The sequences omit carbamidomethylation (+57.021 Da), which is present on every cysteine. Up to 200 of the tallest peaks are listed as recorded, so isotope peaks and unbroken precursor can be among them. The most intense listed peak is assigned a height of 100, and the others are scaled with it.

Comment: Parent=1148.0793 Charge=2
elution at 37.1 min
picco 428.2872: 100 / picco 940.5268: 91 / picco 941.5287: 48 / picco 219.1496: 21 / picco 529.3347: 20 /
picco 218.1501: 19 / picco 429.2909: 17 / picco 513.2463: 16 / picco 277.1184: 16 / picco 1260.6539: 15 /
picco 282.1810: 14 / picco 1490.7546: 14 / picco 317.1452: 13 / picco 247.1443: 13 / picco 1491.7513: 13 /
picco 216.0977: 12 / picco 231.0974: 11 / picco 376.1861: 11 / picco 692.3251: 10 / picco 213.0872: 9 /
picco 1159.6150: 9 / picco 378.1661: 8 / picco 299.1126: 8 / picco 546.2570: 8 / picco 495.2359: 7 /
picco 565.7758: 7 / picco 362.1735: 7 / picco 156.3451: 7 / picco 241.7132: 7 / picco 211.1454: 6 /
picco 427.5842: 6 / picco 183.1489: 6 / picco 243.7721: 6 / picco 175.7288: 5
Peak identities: 218.1501 is y2 +AK; 428.2872 is y4 +PI; 529.3347 is y5 +T; 1159.6150 is y10; 1260.6539 is y11 +T; 1490.7546 is y13 +TE; 247.1443 is b2 +VF; 376.1861 is b3 +E; 692.3251 is b6 +TSQ; 940.5268 is y8-H2O; 546.2570 is b5-H2O; 219.1496 is a2; 183.1489 is int. PI-CO; 211.1454 is int. PI; 213.0872 is int. ET-H2O; 216.0977 is int. SQ; 231.0974 is int. ET; 277.1184 is int. FE; 282.1810 is int. PIA; 317.1452 is int. TSQ; 378.1661 is int. FET; 429.2909 is y4 iso1; 941.5287 is y8-H2O iso1; 1491.7513 is y13 iso1
First choice: VFETSQITETSNW[Oxidation]NLTPIAK [0.35]

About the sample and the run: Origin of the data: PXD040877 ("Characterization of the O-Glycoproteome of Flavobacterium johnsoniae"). Material from Flavobacterium johnsoniae UW101 was analysed. The sample: strain: UW101; extract: SDS-PAGE gel bands, trypsin digest. Digestion of the proteins employed trypsin. Data acquired on Orbitrap Fusion Lumos.